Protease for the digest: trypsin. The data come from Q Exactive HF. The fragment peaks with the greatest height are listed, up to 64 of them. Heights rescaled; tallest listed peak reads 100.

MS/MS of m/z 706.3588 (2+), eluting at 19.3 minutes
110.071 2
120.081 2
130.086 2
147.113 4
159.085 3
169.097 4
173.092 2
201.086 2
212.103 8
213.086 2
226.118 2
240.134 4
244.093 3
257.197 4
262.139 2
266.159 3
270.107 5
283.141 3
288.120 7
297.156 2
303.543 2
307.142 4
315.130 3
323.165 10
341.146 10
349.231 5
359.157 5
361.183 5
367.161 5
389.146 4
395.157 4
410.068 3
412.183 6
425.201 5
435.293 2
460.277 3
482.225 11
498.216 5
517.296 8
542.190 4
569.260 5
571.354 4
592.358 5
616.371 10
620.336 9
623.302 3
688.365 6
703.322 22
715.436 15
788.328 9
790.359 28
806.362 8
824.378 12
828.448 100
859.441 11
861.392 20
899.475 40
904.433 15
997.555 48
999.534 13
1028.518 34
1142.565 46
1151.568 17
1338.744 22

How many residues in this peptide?
The peptide is 14 residues long.

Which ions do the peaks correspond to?
147.113 -> y1, 460.277 -> y4, 517.296 -> y5, 616.371 -> y6, 828.448 -> y8, 899.475 -> y9, 1028.518 -> y10, 1142.565 -> y11, 173.092 -> b2, 130.086 -> y1-NH3, 367.161 -> b4-NH3, 283.141 -> int(APN), 315.130 -> int(NEA), 341.146 -> int(PNE), 412.183 -> int(APNE), 498.216 -> int(PDVGE)

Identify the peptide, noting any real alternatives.
TAPNEAPDVGELAK [firm]

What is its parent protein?
182392m (182392m, D5LAY7), residues 48 to 61; number of other genes with the same peptide: 1.

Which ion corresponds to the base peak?
m/z 828.448 is labelled y8, which refers to the last 8 residues (PDVGELAK), charge 1+.

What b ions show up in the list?
b2.

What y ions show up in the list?
y1, y4, y5, y6, y8, y9, y10 and y11.